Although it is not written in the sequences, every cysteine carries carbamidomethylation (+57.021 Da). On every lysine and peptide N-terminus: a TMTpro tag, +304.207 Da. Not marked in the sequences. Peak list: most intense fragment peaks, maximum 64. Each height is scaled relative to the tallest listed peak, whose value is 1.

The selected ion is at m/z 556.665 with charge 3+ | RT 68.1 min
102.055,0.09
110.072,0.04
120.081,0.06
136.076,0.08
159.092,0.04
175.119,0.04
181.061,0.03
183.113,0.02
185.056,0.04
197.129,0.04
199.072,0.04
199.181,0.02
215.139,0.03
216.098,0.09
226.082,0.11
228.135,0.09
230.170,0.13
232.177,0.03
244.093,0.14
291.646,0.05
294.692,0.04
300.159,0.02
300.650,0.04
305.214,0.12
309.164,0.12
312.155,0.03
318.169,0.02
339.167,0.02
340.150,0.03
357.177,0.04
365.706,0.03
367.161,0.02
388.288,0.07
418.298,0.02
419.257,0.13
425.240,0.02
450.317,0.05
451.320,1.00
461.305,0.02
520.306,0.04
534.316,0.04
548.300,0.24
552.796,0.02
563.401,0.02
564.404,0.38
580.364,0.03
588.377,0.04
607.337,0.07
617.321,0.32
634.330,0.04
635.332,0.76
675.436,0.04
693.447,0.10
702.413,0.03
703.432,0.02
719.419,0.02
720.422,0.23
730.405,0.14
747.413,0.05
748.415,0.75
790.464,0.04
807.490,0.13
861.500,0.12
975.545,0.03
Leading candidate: NESLINELK (almost certain, 99%)
Modifications: only the fixed ones
Formula: C61[13C]14H128N14[15N]4O23
Monoisotopic mass: 1666.9751 Da
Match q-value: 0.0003
Peaks accounted for: 102.055 = imm E, 216.098 = internal NE-CO, 226.082 = internal NE-H2O, 228.135 = internal IN, 244.093 = internal NE, 305.214 = cleaved tag, 339.167 = internal INE-H2O, 357.177 = internal INE, 419.257 = b1, 451.320 = y1, 520.306 = a2, 548.300 = b2, 564.404 = y2, 607.337 = a3, 617.321 = b3-H2O, 635.332 = b3, 675.436 = y3-H2O, 693.447 = y3, 720.422 = a4, 730.405 = b4-H2O, 748.415 = b4, 790.464 = y4-NH3, 807.490 = y4, 861.500 = b5, 975.545 = b6

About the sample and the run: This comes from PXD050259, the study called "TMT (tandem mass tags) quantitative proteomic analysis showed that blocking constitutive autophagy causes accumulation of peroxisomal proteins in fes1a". Material from Arabidopsis thaliana was analysed. Conditions of this sample: material: seedlings; medium: MS solid medium. Peptides were produced with trypsin as the protease. Setup: Q Exactive HF, HCD.